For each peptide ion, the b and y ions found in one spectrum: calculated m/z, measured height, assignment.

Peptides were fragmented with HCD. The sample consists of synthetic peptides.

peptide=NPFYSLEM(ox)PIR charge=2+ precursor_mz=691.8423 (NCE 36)
175.119 62 y1
212.103 59 b2
288.203 3 y2
359.171 95 b3
385.256 71 y3
522.235 7 b4
532.291 43 y4
661.334 56 y5
774.418 35 y6
861.450 100 y7
1024.513 74 y8
1171.582 22 y9

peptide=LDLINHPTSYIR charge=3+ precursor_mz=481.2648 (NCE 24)
175.119 2 y1
226.137 1 y3^2
229.118 42 b2
269.653 1 y4^2
288.203 1 y2
342.202 10 b3
353.698 1 b6^2
368.703 8 y6^2
437.233 7 y7^2
451.266 1 y3
452.748 1 b8^2
455.286 1 b4
494.254 38 y8^2
538.298 1 y4
550.796 37 y9^2
569.329 1 b5
607.338 100 y10^2
639.346 1 y5
664.852 66 y11^2
706.388 1 b6
736.399 11 y6
873.458 1 y7
987.501 1 y8
1100.585 1 y9
1154.584 1 b10

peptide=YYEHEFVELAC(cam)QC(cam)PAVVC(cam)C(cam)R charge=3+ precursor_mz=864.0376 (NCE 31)
175.119 7 y1
335.150 4 y2
431.207 15 y7^2
495.180 21 y3
511.222 4 y8^2
549.232 3 b8^2
593.235 3 b4
594.249 33 y4
605.774 6 b9^2
693.317 16 y5
722.278 8 b5
764.354 11 y6
861.407 100 y7
869.346 10 b6
968.415 15 b7
1021.438 22 y8
1097.457 24 b8
1132.489 4 y18^2
1149.496 9 y9
1210.542 13 b9
1281.579 16 b10
1309.527 3 y10

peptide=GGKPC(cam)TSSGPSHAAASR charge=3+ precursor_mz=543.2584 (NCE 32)
243.145 8 b3
306.664 9 y6^2
333.188 6 y3
404.225 11 y4
470.733 7 y10^2
475.262 19 y5
500.229 6 b5
514.249 6 y11^2
612.321 8 y6
644.789 19 y13^2
693.315 100 y14^2
699.353 6 y7
853.427 12 y9
940.460 10 y10
1027.492 11 y11
1128.539 11 y12
1288.570 7 y13

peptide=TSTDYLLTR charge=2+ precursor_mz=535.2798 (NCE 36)
175.119 28 y1
189.087 48 b2
251.671 1 y4^2
276.167 26 y2
290.135 1 b3
333.203 1 y5^2
389.251 61 y3
405.162 4 b4
502.335 71 y4
568.225 1 b5
665.398 100 y5
681.309 1 b6
780.425 60 y6
881.473 66 y7
968.505 17 y8